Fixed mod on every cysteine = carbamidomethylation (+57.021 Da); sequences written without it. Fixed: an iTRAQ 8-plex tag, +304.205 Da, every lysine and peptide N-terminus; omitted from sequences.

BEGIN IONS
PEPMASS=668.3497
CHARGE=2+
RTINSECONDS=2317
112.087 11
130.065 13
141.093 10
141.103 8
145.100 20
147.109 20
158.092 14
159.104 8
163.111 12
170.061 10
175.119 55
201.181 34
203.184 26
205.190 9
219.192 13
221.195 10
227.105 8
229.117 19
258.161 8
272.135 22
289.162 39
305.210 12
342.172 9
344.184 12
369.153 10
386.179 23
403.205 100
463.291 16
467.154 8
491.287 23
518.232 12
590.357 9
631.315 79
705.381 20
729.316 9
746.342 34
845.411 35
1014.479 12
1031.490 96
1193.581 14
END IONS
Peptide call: WVN(deam)LDNNR
Confidence in the match: secure
Elemental formula: C51[13C]7H90N17[15N]O18
Precursor error: -2.8 ppm
Backbone bonds with an ion: 7 of 7
Protein match: Proline and arginine rich end leucine rich repeat protein (PRELP, A0A8C2R371)
Residues: 128-135
Organism: Capra hircus
Precursor neutral mass: 1334.685 Da
Order taken from the database: none
Fragment matches: y3 (403.205); y5 (631.315); y1 (175.119); y2 (289.162); y7 (845.411); y6 (746.342); y3-NH3 (386.179); b1 (491.287); y2-NH3 (272.135); b3 (705.381); internal N(deam)L (229.117); y1-NH3 (158.092); y4 (518.232); tag ion (305.210); imm. R-NH3 (112.087); y6-NH3 (729.316); b2 (590.357)

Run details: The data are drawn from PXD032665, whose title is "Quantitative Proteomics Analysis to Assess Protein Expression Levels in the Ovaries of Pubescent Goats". The sample was prepared from Capra hircus. Experimental condition: strain: Anhui white goat; material: ovary; itraq mix: prepubertal and pubertal ovaries. Protease for the digest: trypsin. Mass spectrometer: Q Exactive HF.